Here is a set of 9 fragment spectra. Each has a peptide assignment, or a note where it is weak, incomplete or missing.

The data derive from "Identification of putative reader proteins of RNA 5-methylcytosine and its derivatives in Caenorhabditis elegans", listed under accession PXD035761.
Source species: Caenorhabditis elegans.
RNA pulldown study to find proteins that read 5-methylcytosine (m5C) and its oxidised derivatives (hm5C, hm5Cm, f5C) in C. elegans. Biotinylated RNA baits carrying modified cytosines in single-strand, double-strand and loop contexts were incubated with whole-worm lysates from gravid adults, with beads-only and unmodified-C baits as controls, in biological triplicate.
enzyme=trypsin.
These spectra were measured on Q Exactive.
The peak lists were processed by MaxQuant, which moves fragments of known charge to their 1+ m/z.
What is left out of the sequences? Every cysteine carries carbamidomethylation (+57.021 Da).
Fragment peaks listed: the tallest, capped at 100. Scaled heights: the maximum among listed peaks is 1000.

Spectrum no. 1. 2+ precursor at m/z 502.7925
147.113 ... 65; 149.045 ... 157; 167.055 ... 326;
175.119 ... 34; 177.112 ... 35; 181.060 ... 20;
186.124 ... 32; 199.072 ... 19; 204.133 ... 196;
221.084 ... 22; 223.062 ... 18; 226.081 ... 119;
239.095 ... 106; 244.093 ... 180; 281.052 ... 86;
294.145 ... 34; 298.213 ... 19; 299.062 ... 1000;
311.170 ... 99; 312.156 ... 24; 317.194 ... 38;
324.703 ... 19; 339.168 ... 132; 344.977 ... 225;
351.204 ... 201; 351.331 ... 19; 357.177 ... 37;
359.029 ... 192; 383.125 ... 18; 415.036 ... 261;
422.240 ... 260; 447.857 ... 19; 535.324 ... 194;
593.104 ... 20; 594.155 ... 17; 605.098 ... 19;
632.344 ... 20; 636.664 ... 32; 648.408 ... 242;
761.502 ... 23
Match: ENILLAFGK
Assignment confidence: very high
Other possibilities: none
PTMs: none
Molecular formula: C47H77N11O13
Explained intensity: 37%
Organism: Caenorhabditis elegans
Peak assignments:
mz,ion
147.113,y1
204.133,y2
351.204,y3
422.240,y4
535.324,y5
648.408,y6
324.703,y6 2+
244.093,b2
357.177,b3
186.124,y2-H2O
226.081,b2-H2O
339.168,b3-H2O
298.213,LLA internal

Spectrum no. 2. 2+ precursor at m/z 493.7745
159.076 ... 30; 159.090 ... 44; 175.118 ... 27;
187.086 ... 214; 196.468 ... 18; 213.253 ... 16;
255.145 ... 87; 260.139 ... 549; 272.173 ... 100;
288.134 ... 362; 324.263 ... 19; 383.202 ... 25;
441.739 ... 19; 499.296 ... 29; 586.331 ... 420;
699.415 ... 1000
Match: TWLSVQPR
Assignment confidence: very high
Other possibilities: none
PTMs: none
Molecular formula: C45H71N13O12
Explained intensity: 89%
Organism: Caenorhabditis elegans
Peak assignments:
mz,ion
175.118,y1
272.173,y2
499.296,y4
586.331,y5
699.415,y6
288.134,b2
255.145,y2-NH3
383.202,b3-H2O
260.139,a2
159.090,imm W

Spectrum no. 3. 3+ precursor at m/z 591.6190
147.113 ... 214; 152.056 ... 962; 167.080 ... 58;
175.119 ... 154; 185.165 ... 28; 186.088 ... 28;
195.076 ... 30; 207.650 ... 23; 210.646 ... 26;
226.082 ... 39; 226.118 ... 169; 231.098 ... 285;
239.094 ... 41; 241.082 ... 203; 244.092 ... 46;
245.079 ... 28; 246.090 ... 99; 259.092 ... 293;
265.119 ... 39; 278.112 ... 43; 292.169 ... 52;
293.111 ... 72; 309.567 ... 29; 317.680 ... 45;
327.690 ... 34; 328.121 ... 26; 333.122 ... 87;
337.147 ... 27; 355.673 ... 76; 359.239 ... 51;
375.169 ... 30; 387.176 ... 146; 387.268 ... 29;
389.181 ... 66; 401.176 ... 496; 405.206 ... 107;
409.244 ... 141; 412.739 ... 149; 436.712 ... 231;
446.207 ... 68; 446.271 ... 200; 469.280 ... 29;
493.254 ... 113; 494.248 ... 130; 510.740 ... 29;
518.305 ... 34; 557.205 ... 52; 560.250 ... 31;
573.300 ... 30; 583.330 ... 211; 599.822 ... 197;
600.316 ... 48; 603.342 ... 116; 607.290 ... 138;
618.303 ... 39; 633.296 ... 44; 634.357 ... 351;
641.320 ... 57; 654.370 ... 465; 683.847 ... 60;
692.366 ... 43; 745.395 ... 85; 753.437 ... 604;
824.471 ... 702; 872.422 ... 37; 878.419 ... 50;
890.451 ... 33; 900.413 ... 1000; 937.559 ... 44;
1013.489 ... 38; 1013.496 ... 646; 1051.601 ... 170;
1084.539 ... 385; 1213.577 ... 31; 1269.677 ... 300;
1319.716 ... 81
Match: EEMNAM(ox)NLAVAHSLAR
Assignment confidence: very high
Other possibilities: none
PTMs: oxidation on M6
Molecular formula: C72H121N23O25S2
Explained intensity: 40%
Organism: Caenorhabditis elegans
Peak assignments:
mz,ion
175.119,y1
359.239,y3
446.271,y4
583.330,y5
292.169,y5 2+
654.370,y6
327.690,y6 2+
753.437,y7
824.471,y8
412.739,y8 2+
937.559,y9
469.280,y9 2+
1051.601,y10
599.822,y11 2+
1269.677,y12
692.366,y13 2+
259.092,b2
1319.716,y13-CH4SO
683.847,y13-NH3 2+
241.082,b2-H2O
557.205,b5-H2O
231.098,a2
333.122,NAM(ox) internal
375.169,M(ox)NL internal
446.207,AM(ox)NL internal

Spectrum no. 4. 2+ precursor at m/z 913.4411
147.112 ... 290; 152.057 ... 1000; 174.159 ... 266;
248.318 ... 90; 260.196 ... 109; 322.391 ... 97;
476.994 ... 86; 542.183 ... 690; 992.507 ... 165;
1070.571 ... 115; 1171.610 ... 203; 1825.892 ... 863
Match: (pyro)-QNSNDITGEHTCIILK
Assignment confidence: high
Other possibilities: none
PTMs: cyclisation to pyroglutamate on the N-terminus
Molecular formula: C76H124N22O28S
Explained intensity: 35%
Organism: Caenorhabditis elegans
Peak assignments:
mz,ion
147.112,y1
260.196,y2
1070.571,y9
1171.610,y10
542.183,b5

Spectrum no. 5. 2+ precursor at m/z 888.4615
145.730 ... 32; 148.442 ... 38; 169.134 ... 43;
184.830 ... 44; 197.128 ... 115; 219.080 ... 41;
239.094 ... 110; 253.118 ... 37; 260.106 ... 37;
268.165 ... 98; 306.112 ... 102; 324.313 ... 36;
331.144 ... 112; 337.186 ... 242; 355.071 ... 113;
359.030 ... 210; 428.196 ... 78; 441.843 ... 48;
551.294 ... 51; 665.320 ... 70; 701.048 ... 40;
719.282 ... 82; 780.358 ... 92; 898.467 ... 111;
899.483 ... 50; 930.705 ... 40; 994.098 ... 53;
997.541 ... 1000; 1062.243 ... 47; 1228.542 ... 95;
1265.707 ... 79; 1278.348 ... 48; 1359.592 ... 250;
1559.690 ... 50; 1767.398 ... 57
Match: ISFVHSVQVPVACVAY
Assignment confidence: low
Other possibilities: none
Peak assignments:
mz,ion
253.118,y2
898.467,b8
997.541,b9
268.165,PVA internal
331.144,VAC internal
428.196,PVAC internal

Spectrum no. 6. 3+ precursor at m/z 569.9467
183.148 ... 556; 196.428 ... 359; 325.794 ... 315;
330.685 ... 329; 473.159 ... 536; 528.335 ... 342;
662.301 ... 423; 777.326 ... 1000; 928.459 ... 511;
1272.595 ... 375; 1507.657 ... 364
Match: GVNAIVFMVDAADEEK
Assignment confidence: low
Other possibilities: none
Peak assignments:
mz,ion
662.301,y6
777.326,y7

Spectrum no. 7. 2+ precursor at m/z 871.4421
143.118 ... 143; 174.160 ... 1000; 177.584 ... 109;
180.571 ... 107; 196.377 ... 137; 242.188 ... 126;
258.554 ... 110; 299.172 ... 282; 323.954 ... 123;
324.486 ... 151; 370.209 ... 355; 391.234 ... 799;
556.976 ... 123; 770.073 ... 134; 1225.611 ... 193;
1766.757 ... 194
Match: GLQAFSTSSNTGTVPFK
Assignment confidence: high
Other possibilities: none
PTMs: none
Molecular formula: C77H120N20O26
Explained intensity: 43%
Organism: Caenorhabditis elegans
Peak assignments:
mz,ion
391.234,y3
1225.611,y12
299.172,b3
370.209,b4
143.118,a2

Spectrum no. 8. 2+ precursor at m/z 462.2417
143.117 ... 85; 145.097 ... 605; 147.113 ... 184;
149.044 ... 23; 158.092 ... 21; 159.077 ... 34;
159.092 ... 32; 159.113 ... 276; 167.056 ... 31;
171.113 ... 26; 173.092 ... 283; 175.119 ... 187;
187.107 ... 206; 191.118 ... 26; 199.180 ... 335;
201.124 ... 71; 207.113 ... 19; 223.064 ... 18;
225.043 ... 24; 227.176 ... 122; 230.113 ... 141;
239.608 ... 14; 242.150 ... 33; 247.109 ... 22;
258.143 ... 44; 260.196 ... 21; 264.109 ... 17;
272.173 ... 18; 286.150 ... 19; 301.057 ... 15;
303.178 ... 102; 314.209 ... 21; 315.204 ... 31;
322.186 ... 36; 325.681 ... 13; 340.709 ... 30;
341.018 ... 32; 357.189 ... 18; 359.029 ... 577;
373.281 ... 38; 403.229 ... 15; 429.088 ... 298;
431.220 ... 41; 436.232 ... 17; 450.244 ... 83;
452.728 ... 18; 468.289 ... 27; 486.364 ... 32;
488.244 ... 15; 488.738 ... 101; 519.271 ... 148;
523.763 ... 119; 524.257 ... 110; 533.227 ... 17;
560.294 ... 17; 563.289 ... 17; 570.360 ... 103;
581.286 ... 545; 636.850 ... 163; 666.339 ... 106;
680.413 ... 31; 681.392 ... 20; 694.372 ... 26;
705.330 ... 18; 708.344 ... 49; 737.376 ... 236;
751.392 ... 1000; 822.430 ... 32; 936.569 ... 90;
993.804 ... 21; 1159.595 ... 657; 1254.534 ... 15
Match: TAGIMQFR
Assignment confidence: very high
Other possibilities: none
PTMs: none
Molecular formula: C40H66N12O11S
Explained intensity: 37%
Organism: Caenorhabditis elegans
Peak assignments:
mz,ion
175.119,y1
322.186,y2
450.244,y3
581.286,y4
694.372,y5
751.392,y6
822.430,y7
173.092,b2
230.113,b3
158.092,y1-NH3
145.097,a2
242.150,AGI internal

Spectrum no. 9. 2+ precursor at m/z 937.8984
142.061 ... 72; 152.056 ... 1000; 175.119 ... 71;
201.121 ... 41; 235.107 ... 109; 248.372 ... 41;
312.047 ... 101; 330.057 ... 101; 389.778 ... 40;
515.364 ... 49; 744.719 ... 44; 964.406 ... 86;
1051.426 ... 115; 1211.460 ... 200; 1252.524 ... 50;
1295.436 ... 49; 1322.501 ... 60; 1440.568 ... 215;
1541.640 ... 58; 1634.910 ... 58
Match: FSVTTQCSGEDDEMLR
Assignment confidence: high
Other possibilities: none
PTMs: only the fixed ones
Molecular formula: C75H119N21O31S2
Explained intensity: 36%
Organism: Caenorhabditis elegans
Peak assignments:
mz,ion
175.119,y1
964.406,y8
1051.426,y9
1211.460,y10
1440.568,y12
1541.640,y13
235.107,b2
1322.501,y11-NH3